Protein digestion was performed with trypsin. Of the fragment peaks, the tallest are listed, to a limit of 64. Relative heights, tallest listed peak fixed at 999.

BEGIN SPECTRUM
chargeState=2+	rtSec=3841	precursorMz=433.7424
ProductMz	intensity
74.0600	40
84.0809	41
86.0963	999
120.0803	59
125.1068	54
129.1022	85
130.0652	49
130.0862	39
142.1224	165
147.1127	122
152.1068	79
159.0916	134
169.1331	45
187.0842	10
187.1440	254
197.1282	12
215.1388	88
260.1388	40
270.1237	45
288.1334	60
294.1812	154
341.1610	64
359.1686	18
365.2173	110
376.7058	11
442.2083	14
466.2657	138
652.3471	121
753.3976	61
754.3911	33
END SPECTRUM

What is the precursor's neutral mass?
That works out to 865.470 Da: (m/z − 1.00728) × 2.

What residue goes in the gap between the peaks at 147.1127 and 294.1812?
The separation is 147.0685, consistent with phenylalanine (F) at residue mass 147.0684.

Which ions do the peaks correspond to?
147.1127  y1
294.1812  y2
365.2173  y3
466.2657  y4
652.3471  y5
753.3976  y6
215.1388  b2
129.1022  y1-H2O
130.0862  y1-NH3
197.1282  b2-H2O
187.1440  a2
260.1388  int(TW-CO)
270.1237  int(TW-H2O)
288.1334  int(TW)
341.1610  int(WTA-H2O)
359.1686  int(WTA)
74.0600  immonium T
84.0809  immonium K-NH3
86.0963  immonium L/I
120.0803  immonium F
159.0916  immonium W

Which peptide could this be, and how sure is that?
LTWTAFK
Confidence: near certain

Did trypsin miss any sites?
The peptide contains none.

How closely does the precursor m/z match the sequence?
The expected m/z is 433.7422, making the error +0.5 ppm.